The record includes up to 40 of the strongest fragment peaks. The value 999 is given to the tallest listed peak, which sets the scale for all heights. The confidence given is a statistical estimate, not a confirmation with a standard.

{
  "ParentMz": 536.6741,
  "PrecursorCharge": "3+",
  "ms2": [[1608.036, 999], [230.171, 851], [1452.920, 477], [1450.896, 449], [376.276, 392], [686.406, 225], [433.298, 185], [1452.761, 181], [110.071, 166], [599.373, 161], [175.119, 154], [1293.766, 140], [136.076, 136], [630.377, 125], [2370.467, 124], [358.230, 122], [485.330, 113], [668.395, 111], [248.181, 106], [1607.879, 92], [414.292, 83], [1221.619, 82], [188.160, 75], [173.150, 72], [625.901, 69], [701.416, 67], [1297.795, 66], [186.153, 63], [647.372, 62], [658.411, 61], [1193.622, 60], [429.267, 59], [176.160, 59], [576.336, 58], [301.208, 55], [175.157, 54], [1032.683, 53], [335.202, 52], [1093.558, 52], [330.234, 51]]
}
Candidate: (tmt)-QAFALK(tmt)DK(tmt) (90%)
Mods: a TMT 6/10/11-plex tag on the N-terminus, a TMT 6/10/11-plex tag on K6 and a TMT 6/10/11-plex tag on K8 | Chemical formula: C66[13C]12H129N14[15N]3O18 | Calculated mass: 1607.0015 Da | Bonds covered: 5 of 7 | Protein match: Electrogenic aspartate/glutamate antiporter SLC25A12, mitochondrial (SLC25A12, O75746) | Protein positions: 164-171 | Precursor neutral mass: 1607.000 Da | Order taken from the database: L5-D7
Fragment annotation: cleaved tag = 230.171, a1 = 330.234, b1 = 358.230, y1 = 376.276, b2 = 429.267, b3 = 576.336, y7^2+ = 625.901, b4 = 647.372, y5 = 1032.683

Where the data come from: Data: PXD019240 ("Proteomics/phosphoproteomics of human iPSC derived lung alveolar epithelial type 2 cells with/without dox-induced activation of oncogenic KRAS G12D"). Origin (species): Homo sapiens. Recorded for this sample: strain: iPSC line with NKX2-1 GFP and SFTPC tdTomato reporters; material: iPSC-derived alveolar epithelial type 2 cells; genotype: doxycycline-inducible KRAS G12D in AAVS1; extract: whole proteome; tmt mix: doxycycline vs vehicle. The protease here was trypsin. Acquisition instrument: Q Exactive HF-X. Note that fragments of known charge are reported as if singly charged.